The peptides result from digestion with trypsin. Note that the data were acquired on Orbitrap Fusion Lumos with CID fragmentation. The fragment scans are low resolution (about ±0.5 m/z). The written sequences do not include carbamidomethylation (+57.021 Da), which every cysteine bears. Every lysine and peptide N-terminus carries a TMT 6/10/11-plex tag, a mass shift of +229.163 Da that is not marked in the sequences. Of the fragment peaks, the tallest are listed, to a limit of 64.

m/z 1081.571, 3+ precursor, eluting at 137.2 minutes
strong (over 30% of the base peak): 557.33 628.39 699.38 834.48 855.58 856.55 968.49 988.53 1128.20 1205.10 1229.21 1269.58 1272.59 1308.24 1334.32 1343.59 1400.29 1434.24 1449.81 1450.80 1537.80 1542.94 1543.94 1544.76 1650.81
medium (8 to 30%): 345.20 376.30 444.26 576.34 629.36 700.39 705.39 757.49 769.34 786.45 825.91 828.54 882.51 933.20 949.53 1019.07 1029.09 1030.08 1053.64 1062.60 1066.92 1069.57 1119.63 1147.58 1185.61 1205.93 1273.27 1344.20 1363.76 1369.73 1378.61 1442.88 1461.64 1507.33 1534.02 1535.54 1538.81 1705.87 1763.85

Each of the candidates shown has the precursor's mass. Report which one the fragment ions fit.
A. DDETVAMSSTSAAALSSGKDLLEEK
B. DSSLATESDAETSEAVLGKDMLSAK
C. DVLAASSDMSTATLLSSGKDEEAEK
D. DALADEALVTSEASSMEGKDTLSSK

Answer: C

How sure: very strong
Peak labels: 376.30 y1; 576.34 y3; 705.39 y4; 834.48 y5; 949.53 y6; 1363.76 y8; 1450.80 y9; 1537.80 y10; 1650.81 y11; 825.91 y11++; 1763.85 y12; 882.51 y12++; 933.20 y13++; 968.49 y14++; 1019.07 y15++; 1062.60 y16++; 1128.20 y17++; 1185.61 y18++; 1229.21 y19++; 1272.59 y20++; 1308.24 y21++; 1343.59 y22++; 1400.29 y23++; 1449.81 y24++; 345.20 b1; 444.26 b2; 557.33 b3; 628.39 b4; 699.38 b5; 786.45 b6; 988.53 b8; 1378.61 b12; 1705.87 b15; 1147.58 b19++; 1205.10 b20++; 1269.58 b21++; 1334.32 b22++; 1369.73 b23++; 1434.24 b24++; 1053.64 y16-H2O++; 629.36 b4 iso1; 700.39 b5 iso1; 1538.81 y10 iso1